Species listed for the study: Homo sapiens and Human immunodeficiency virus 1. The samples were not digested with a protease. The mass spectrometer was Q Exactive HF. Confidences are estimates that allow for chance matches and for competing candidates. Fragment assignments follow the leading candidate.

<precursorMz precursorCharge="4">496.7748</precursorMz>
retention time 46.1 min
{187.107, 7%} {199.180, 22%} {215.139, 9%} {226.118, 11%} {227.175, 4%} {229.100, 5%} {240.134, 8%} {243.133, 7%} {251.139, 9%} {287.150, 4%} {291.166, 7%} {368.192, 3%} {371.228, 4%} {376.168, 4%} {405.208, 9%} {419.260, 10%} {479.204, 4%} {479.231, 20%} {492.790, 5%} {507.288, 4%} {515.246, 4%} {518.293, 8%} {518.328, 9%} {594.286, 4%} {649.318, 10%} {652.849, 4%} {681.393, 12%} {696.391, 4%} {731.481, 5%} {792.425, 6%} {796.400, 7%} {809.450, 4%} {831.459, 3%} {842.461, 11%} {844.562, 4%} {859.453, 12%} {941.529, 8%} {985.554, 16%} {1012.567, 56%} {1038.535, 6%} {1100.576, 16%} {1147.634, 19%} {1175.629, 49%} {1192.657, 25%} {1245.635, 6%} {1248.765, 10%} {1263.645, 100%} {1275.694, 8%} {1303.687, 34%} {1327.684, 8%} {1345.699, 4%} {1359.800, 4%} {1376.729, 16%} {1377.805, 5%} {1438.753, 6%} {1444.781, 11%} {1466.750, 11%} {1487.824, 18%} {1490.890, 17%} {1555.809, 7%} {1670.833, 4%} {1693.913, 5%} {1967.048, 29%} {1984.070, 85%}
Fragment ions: 1984.070 (prec), 1012.567 (b9), 1175.629 (b10), 1303.687 (b11), 1147.634 (a10), 681.393 (y6), 842.461 (b7), 1466.750 (b12), 419.260 (y4), 518.328 (y5), 941.529 (b8), 1275.694 (a11), 291.166 (y3), 1438.753 (a12), 792.425 (y14++), 1693.913 (b14), 809.450 (y7), 287.150 (b2-NH3)
Assignment: FRPGLRDVAYQYVKKGS (99%)
Modifications: none | Formula: C91H142N26O24 | Theoretical neutral mass: 1983.0690 Da | Backbone bonds with an ion: 9 of 16 | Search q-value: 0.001 | Protein match: Single-stranded DNA-binding protein, mitochondrial (SSBP1, Q04837) | Organism: Homo sapiens | Order not fixed by the main ion series: F1-P3, G4-D7, K15-S17